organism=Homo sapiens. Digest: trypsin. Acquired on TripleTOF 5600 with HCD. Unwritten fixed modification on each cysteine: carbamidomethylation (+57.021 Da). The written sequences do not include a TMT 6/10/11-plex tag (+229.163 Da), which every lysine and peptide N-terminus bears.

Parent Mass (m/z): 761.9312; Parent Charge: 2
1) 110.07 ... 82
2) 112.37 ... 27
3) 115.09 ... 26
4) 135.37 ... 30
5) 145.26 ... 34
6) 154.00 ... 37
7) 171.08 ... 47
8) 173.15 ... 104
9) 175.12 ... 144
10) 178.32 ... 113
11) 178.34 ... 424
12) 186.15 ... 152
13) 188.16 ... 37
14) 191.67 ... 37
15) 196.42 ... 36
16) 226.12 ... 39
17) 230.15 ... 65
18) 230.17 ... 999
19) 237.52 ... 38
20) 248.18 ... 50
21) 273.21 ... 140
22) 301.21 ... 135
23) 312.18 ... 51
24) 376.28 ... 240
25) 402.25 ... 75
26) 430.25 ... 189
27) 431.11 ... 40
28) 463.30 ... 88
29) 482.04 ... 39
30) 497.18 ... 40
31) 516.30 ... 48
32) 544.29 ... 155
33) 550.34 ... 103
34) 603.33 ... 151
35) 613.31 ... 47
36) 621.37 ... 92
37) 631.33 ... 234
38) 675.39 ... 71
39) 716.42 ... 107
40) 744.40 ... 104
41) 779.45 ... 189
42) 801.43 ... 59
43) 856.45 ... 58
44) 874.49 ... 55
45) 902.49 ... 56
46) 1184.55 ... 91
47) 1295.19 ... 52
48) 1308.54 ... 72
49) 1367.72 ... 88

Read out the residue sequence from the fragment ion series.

For precursor m/z 761.9312 and charge 2+: neutral mass 1521.848 Da.

y series (read from the C-terminus; start 19.018, water plus a proton):
y1 376.28: +357.26 = K(+229.16)
y2 463.30: +87.02 = S
y3 550.34: +87.04 = S
y4 621.37: +71.03 = A
y6 779.45: +158.08 = tentatively A + S, or G + T, order unknown
Gap from the last y ion to MH+: 743.41 = an unread stretch

b-ion series, N-terminus onward, starting at 1.007 (a proton):
b1 301.21: +300.20 = A with the terminal +229.16
b2 430.25: +129.04 = E
b3 544.29: +114.04 = N
b4 631.33: +87.04 = S
b5 744.40: +113.07 = L/I
b6 801.43: +57.03 = G
b7 902.49: +101.06 = T

The matched peptide reads AENSIGTASSK and has a calculated mass of 1521.840 Da. The masses do not tell L from I, so that choice is not read from the ladders.

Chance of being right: 99%
Peak assignments:
y1+	376.28
y2+	463.30
y3+	550.34
y4+	621.37
y6+	779.45
b1+	301.21
b2+	430.25
b3+	544.29
b4+	631.33
b5+	744.40
b6+	801.43
b7+	902.49
b4-H2O+	613.31
a1+	273.21
a2+	402.25
a3+	516.30
a4+	603.33
a5+	716.42
a7+	874.49
intact tag	230.17